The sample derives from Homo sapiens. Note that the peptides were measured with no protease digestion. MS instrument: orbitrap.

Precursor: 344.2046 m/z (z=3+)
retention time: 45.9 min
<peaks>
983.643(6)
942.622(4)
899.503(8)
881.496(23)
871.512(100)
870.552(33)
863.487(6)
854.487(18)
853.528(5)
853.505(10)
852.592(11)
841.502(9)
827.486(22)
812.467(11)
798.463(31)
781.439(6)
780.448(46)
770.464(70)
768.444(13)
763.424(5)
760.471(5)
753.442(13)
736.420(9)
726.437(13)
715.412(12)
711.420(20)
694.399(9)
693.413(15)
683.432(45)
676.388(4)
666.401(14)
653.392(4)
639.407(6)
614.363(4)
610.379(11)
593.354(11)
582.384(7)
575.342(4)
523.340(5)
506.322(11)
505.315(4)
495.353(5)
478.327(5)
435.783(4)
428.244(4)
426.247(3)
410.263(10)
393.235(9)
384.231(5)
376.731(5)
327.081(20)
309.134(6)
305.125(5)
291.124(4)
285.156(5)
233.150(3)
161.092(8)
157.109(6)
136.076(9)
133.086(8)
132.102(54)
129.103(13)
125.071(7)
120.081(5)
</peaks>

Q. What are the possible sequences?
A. RPRISTSTL
Confidence: 0.99

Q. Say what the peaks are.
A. 871.512 is a8; 770.464 is a7; 132.102 is y1; 780.448 is b7-H2O; 683.432 is a6; 798.463 is b7; 881.496 is b8-H2O; 711.420 is b6; 693.413 is b6-H2O; 610.379 is b5; 506.322 is b4-NH3; 593.354 is b5-NH3; 410.263 is b3; 393.235 is b3-NH3; 694.399 is b6-NH3; 899.503 is b8; 582.384 is a5; 781.439 is b7-NH3; 495.353 is a4; 523.340 is b4; 233.150 is y2

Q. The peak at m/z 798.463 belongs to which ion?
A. Ion: b7. m/z: 798.463. Corresponds to the first 7 residues (RPRISTS), charge 1+.

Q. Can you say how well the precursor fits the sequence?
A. The mass error is -1.1 ppm, as the calculated m/z is 344.2050.

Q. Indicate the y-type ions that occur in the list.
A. y1 and y2.